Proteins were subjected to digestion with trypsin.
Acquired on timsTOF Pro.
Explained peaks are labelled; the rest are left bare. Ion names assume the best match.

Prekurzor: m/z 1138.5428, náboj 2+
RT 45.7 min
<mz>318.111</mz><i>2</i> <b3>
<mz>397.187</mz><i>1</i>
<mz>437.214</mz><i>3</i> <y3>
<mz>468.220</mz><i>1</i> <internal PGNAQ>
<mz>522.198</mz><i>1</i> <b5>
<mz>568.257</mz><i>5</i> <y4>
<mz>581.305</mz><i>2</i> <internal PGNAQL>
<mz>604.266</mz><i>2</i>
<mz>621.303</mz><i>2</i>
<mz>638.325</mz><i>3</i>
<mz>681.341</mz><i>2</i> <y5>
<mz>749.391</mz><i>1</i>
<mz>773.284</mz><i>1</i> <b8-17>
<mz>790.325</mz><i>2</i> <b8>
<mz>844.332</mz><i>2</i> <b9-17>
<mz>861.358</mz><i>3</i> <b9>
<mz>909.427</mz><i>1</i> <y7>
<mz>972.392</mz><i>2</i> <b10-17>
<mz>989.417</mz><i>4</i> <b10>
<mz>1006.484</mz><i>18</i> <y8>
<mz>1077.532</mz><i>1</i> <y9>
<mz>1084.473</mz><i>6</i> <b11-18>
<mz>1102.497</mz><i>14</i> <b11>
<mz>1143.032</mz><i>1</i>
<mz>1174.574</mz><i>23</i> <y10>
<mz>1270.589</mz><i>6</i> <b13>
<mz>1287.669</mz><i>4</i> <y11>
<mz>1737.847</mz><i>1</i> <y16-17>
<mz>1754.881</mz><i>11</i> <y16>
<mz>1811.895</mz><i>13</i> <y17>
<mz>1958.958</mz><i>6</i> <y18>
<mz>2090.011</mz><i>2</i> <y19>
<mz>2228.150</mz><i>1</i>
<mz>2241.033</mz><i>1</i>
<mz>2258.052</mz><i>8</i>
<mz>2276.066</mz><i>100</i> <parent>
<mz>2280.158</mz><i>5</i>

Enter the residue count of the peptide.
Peptide length = 21 residues.

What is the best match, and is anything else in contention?
GEMFGPGNAQLPAPPMLMFDR (prob. 99%)

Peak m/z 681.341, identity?
The m/z 681.341 peak is y5, meaning the last 5 residues (LMFDR), charge 1+.

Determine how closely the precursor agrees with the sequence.
Theoretical m/z 1138.5367; mass error +5.4 ppm.

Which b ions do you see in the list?
b3, b5, b8, b9, b10, b11 and b13.

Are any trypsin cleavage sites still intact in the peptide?
No missed sites.